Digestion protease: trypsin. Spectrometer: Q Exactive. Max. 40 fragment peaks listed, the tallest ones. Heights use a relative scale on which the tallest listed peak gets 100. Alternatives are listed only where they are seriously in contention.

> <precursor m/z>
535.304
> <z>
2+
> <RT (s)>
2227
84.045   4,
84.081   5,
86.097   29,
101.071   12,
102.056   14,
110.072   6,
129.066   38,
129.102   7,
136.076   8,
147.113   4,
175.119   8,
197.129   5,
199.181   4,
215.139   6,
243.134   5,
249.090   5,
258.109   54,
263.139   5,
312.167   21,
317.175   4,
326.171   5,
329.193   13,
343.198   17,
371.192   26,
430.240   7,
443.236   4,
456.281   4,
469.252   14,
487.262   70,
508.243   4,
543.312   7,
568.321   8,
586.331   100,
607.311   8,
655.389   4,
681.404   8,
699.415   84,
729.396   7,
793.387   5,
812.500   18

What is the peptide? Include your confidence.
GAEIIVGTPGR [99%]

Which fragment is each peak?
immonium E-H2O at 84.045, immonium L/I at 86.097, a2 at 101.071, immonium E at 102.056, b2 at 129.066, y1 at 175.119, int(EI-CO) at 215.139, int(EI) at 243.134, b3 at 258.109, y3-NH3 at 312.167, y3 at 329.193, a4 at 343.198, b4 at 371.192, y4 at 430.240, y5-H2O at 469.252, y5 at 487.262, y6-H2O at 568.321, y6 at 586.331, y7-H2O at 681.404, y7 at 699.415, y8 at 812.500

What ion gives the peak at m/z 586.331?
m/z 586.331 is labelled y6, which refers to the last 6 residues (VGTPGR), charge 1+.

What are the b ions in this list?
b2, b3 and b4.

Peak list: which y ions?
y1, y3, y4, y5, y6, y7 and y8.